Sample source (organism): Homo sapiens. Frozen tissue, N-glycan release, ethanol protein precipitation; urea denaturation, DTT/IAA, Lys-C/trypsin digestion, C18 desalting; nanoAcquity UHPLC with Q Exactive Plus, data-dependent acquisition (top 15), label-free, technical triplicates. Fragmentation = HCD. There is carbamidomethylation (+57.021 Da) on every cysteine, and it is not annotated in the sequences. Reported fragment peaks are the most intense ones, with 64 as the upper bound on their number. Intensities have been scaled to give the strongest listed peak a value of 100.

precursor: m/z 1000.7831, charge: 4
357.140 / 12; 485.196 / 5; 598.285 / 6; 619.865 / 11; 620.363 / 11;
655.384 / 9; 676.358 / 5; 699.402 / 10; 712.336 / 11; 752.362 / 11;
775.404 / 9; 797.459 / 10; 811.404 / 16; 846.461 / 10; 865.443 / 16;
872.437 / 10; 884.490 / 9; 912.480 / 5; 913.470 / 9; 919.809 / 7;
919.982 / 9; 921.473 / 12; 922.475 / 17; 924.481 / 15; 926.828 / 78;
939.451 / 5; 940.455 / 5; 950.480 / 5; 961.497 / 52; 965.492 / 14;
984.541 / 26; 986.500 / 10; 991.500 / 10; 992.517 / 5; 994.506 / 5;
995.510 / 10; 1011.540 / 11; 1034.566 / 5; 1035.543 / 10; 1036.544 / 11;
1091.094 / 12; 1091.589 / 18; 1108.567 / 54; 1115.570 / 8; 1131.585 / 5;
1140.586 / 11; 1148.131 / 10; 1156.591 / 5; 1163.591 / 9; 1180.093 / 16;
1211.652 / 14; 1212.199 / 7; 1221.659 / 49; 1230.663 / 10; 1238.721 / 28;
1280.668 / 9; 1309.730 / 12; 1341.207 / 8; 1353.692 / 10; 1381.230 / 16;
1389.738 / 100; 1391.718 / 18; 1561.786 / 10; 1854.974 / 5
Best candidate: SVGIKDVFDFIPGSDQLNVISCQGLAPSQGRPGLSLVK isolated at M+1
Conf.: 90%
Modified residues: only the fixed ones
Formula: C177H288N48O55S
Theoretical neutral mass: 3998.0935 Da
Protein: Collagen alpha-1(VI) chain (COL6A1, P12109)
Species: Homo sapiens
Precursor neutral mass: 3999.103 Da (M+1 peak)
Order taken from the database: S1-V7, G13-D15, Q16-L17, N18-V19, C22-L25, P27-K38
Annotation: 357.14 is PGSD internal | 485.20 is PGSDQ internal | 598.29 is PGSDQL internal | 619.87 is y(12)++ | 620.36 is y(12)++ isotope | 655.38 is y(13)++ | 699.40 is b(7) | 846.46 is b(8) | 884.49 is y(17)++ | 926.83 is y(27)+++ | 961.50 is b(9) | 984.54 is y(19)++ | 1091.09 is y(21)++ | 1091.59 is y(21)++ isotope | 1108.57 is b(10) | 1211.65 is y(23)++ | 1221.66 is b(11) | 1238.72 is y(12) | 1341.21 is y(26)++ | 1381.23 is y(27)-NH3++ | 1389.74 is y(27)++ | 1854.97 is y(18)